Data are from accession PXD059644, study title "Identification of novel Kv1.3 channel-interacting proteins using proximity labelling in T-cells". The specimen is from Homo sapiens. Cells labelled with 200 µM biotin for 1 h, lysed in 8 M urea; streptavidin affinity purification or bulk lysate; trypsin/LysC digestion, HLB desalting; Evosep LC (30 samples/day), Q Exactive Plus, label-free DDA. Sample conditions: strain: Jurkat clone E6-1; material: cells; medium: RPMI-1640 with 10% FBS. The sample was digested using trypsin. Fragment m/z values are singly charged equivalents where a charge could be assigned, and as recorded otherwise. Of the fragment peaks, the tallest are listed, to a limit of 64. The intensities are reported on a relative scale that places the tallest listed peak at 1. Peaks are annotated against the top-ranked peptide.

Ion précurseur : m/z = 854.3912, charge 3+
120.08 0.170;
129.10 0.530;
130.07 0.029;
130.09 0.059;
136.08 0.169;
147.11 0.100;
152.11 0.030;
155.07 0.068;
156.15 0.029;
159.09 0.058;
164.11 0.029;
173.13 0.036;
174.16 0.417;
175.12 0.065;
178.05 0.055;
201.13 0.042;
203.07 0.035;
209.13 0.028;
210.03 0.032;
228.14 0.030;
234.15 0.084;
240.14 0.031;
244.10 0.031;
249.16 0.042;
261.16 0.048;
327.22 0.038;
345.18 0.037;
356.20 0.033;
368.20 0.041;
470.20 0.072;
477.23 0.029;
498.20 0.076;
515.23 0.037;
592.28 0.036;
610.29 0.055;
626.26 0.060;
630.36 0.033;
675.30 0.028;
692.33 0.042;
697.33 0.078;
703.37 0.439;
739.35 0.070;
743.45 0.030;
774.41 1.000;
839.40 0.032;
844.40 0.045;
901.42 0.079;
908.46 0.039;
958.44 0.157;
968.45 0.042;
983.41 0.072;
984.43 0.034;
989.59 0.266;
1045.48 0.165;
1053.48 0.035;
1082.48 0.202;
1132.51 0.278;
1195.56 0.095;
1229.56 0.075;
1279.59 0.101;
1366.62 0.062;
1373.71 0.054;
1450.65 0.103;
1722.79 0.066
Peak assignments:
  147.11 y1
  234.15 y2
  477.23 y4
  692.33 y6
  839.40 y7
  968.45 y8
  1229.56 y10
  1366.62 y11
  203.07 b2
  498.20 b5
  626.26 b6
  739.35 b7
  983.41 b9
  1082.48 b10
  1195.56 b11
  1722.79 b15
  129.10 y1-H2O
  130.09 y1-NH3
  345.18 y3-H2O
  675.30 y6-NH3
  470.20 a5
  120.08 immonium F
Peptide call: SDSAHQIDEVLHFNEFSQNESK
Confidence: 99%
PTMs: none
Matched intensity: 31%
Cleavages seen: 14 of 21
From protein: Serpin B12 (SERPINB12, Q96P63)
Position in protein: 48-69
Protein's organism: Homo sapiens